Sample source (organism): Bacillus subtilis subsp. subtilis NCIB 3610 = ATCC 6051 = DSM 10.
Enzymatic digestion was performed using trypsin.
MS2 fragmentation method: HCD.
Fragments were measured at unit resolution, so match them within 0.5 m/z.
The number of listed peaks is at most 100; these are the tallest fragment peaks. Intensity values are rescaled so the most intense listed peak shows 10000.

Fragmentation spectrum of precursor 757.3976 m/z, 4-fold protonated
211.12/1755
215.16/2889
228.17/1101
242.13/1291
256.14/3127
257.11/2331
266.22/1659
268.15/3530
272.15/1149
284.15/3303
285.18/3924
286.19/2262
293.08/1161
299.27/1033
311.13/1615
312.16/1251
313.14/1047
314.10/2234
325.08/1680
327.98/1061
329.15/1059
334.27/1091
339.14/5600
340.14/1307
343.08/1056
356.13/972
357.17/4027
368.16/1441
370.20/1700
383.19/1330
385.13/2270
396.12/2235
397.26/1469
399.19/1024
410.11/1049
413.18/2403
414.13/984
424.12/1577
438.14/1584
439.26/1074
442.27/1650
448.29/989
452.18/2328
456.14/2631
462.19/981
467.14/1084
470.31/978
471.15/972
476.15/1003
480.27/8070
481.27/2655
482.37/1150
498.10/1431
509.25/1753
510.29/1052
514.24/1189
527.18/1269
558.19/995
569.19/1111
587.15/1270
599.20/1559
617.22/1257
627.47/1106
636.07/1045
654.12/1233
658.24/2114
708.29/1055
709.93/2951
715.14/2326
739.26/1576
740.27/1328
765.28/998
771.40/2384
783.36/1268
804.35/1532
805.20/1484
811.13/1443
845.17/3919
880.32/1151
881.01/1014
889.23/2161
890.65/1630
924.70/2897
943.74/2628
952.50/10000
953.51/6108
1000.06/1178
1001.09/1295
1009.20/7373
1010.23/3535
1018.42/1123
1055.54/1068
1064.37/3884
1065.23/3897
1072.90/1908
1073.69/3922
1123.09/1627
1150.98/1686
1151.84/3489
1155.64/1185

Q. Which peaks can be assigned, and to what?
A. 228.17 a3; 256.14 b3; 284.15 y2; 339.14 b4-H2O; 357.17 b4; 383.19 y3; 470.31 b5; 480.27 y4; 481.27 y4+i; 509.25 b6-H2O; 783.36 b9; 845.17 y14²⁺; 880.32 y15²⁺; 952.50 y17²⁺; 1009.20 y18²⁺; 1018.42 y9; 1150.98 y21²⁺; 1155.64 y10

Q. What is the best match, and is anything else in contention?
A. AALTLGAQGVQIGSAFLIC(+57.02)HESNAHPVHK [0.99]

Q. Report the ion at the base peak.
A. What appears at m/z 952.50 is y17²⁺, namely the last 17 residues (GSAFLICHESNAHPVHK), charge 2+.